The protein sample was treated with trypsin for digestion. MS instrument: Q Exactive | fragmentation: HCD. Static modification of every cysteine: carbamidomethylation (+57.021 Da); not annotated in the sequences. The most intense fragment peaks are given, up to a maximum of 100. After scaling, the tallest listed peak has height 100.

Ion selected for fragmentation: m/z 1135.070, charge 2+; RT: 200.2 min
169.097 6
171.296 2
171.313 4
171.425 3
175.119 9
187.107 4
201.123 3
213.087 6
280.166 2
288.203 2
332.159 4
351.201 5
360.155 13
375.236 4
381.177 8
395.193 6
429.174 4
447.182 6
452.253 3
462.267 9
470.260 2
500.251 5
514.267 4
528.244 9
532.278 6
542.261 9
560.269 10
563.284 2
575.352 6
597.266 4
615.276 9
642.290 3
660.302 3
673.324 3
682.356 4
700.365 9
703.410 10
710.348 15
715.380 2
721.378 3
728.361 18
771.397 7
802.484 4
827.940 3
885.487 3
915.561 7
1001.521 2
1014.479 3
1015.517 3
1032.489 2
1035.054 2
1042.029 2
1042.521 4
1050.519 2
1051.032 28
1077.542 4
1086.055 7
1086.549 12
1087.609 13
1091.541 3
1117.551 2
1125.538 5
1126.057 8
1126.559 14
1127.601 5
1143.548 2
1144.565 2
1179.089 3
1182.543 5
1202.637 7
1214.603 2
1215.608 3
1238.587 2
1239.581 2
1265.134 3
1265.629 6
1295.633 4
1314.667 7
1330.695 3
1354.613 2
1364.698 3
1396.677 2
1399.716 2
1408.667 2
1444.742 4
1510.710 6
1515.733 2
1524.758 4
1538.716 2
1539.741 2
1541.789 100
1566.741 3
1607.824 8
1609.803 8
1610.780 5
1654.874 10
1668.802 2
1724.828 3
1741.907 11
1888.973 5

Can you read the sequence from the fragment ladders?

The precursor's neutral mass is 2268.125 Da, given m/z 1135.070 and charge 2+.

y fragments, read from the C-terminus, starting with one water and one proton (19.018):
y1 175.119: +156.101 = R
y2 288.203: +113.084 = L/I
y3 375.236: +87.033 = S
y4 462.267: +87.031 = S
y5 575.352: +113.085 = L/I
y6 703.410: +128.058 = Q
y7 802.484: +99.074 = V
y8 915.561: +113.077 = L/I
y10 1087.609: +172.048 = maybe D + G; order not shown
y11 1202.637: +115.028 = D
y12 1330.695: +128.058 = Q
y13 1444.742: +114.047 = N
y14 1541.789: +97.047 = P
y15 1654.874: +113.085 = L/I
y16 1741.907: +87.033 = S
y17 1888.973: +147.066 = F
Gap from the last y ion to MH+: 380.16 = an unassigned stretch

The b series goes from the N-terminus, and its starting value is a proton (1.007):
b2 169.097: +168.090 = maybe A + P; order not shown
b4 381.177: +212.080 = maybe D + P; order not shown
b5 528.244: +147.067 = F
b6 615.276: +87.032 = S
b7 728.361: +113.085 = L/I
b? 1182.543: +454.182 = an unassigned stretch
b? 1566.741: +384.198 = an unassigned stretch

Together the steps give {168.090}{212.080}FSLPNQD{172.048}LVQLSSLR, with each open stretch written as its mass. Any L could be I.

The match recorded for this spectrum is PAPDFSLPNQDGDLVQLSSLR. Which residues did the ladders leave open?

168.090 = PA (calculated 168.090)
212.080 = PD (calculated 212.080)
172.048 = GD (calculated 172.048)
Calculated mass 2268.139 Da; observed 2268.125 Da.

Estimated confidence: 0.99
Fragment annotation: {"175.119": "y1", "288.203": "y2", "375.236": "y3", "462.267": "y4", "575.352": "y5", "703.410": "y6", "802.484": "y7", "915.561": "y8", "1087.609": "y10", "1202.637": "y11", "1330.695": "y12", "1444.742": "y13", "1541.789": "y14", "771.397": "y14²⁺", "1654.874": "y15", "827.940": "y15²⁺", "1741.907": "y16", "1888.973": "y17", "1051.032": "y19²⁺", "1086.549": "y20²⁺", "169.097": "b2", "381.177": "b4", "528.244": "b5", "615.276": "b6", "728.361": "b7", "1182.543": "b11", "1566.741": "b15", "1524.758": "y14-NH3", "1042.029": "y19-H2O²⁺", "1042.521": "y19-NH3²⁺", "1077.542": "y20-H2O²⁺", "597.266": "b6-H2O", "710.348": "b7-H2O", "500.251": "a5", "700.365": "a7", "1126.559": "precursor-NH3²⁺", "201.123": "internal-SL", "213.087": "internal-PD", "360.155": "internal-PDF", "560.269": "internal-PDFSL"}